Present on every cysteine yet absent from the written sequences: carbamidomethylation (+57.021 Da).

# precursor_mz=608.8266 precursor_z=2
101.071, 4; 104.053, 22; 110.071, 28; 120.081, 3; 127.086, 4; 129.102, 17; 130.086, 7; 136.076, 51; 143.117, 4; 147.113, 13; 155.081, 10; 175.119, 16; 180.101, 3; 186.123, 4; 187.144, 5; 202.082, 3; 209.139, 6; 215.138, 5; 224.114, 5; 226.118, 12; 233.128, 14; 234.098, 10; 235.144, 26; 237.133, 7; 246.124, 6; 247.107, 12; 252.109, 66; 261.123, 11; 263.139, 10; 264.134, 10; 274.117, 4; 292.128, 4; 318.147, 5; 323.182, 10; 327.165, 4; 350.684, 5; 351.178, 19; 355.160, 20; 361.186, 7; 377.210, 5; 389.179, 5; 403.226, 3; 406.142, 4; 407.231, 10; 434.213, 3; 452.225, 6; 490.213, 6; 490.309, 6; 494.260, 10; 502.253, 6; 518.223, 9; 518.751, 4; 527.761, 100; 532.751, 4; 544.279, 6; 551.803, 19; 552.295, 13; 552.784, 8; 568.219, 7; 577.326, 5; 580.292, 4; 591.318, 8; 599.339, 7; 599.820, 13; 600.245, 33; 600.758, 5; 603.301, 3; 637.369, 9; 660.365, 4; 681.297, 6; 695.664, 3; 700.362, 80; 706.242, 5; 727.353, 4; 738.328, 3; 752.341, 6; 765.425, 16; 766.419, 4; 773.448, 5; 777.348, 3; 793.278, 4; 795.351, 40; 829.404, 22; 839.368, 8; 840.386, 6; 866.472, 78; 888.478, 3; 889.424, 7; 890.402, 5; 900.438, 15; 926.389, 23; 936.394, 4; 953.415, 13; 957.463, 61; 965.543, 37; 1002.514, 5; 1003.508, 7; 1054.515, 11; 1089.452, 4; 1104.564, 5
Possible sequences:
#1 GGHVTQFITTR | 0.99
Calculated monoisotopic mass: 1215.6360 Da
Precursor mass error: +2.2 ppm
Explained intensity: 27%
Bond coverage: 8 of 10
What each peak is:
- 101.071: immonium Q
- 110.071: immonium H
- 120.081: immonium F
- 175.119: y1
- 224.114: a3
- 234.098: b3-H2O
- 252.109: b3
- 323.182: a4
- 351.178: b4
- 377.210: y3
- 434.213: b5-H2O
- 452.225: b5
- 551.803: y9²⁺
- 599.820: prec-H2O²⁺
- 637.369: y5
- 727.353: b7
- 765.425: y6
- 866.472: y7
- 965.543: y8
Apparently also in the isolation window: YPGAEPAEVER (2+), giving b2 261.123, b3 318.147, b4 389.179, b5 518.223, y6 700.362, y7 829.404, y8 900.438, y9 957.463, y10 1054.515

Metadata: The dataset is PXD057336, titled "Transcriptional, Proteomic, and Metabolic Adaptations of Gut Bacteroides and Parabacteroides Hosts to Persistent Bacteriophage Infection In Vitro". Protein digestion was performed with trypsin. Instrument: Orbitrap Exploris 480, HCD.